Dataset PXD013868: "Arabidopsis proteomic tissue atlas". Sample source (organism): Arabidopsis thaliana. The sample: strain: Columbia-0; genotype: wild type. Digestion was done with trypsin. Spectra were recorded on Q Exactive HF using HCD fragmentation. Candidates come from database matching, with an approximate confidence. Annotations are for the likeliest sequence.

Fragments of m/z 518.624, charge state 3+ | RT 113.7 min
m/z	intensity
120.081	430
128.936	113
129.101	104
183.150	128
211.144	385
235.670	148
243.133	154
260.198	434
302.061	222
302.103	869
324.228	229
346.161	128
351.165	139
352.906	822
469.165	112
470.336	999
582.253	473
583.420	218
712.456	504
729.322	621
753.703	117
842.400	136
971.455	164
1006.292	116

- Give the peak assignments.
  260.198 y2, 470.336 y4, 235.670 y4²⁺, 583.420 y5, 712.456 y6, 469.165 b4, 582.253 b5, 729.322 b6, 842.400 b7, 971.455 b8, 129.101 y1-H2O, 183.150 internal-LP-CO, 211.144 internal-LP, 243.133 internal-IE, 324.228 internal-LPL, 120.081 imm F

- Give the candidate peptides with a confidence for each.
  DTDHLFIELPLLK
Confidence: 0.99
Other candidates: none

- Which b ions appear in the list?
  b4, b5, b6, b7 and b8.

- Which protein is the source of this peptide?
  Methionine--tRNA ligase, cytoplasmic (At4g13780, Q9SVN5), residues 201 to 213 (shared; other genes: 4).

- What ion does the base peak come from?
  m/z 470.336 corresponds to y4, i.e. the last 4 residues (PLLK), charge 1+.

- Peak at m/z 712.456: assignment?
  m/z 712.456 is labelled y6, which refers to the last 6 residues (ELPLLK), charge 1+.